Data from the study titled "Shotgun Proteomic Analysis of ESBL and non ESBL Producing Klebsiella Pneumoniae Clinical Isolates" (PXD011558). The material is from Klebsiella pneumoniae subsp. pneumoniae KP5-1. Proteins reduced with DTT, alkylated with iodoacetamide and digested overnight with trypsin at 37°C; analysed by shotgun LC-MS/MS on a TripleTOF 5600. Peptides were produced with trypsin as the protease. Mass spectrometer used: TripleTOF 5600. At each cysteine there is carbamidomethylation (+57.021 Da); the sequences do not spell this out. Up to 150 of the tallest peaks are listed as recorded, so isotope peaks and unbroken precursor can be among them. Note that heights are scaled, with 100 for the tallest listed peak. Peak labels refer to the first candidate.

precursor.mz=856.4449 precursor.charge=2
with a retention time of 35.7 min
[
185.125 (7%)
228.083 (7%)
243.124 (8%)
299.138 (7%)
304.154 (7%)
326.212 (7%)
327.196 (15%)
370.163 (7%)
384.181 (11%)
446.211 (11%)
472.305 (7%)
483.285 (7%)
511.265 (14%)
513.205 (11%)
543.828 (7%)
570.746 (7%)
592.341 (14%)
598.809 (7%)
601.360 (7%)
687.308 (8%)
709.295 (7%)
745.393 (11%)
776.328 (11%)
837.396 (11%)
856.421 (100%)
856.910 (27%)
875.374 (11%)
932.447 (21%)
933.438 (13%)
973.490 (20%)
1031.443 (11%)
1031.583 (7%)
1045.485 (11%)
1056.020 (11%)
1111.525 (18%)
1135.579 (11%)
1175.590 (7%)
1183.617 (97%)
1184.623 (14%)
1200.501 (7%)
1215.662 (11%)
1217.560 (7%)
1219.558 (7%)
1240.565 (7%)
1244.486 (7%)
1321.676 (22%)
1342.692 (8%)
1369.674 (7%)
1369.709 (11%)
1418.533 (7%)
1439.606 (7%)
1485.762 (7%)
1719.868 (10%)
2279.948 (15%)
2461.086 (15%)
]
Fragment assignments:
472.305	y4
601.360	y5
973.490	y8
1183.617	y10
1369.709	y11
185.125	b2
1111.525	b10
1240.565	b11
511.265	b5-18
1184.623	y10 M+1
Ranked matches:
1. LAASWPLEQDELLAR, 90%
Precursor error: -11.0 ppm | Matched intensity: 27% | Backbone bonds with an ion: 6 of 14 | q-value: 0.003 | Neutral mass: 1710.875 Da | Order taken from the database: L1-A2, A3-S4, P6-L7, E8-D10, L12-R15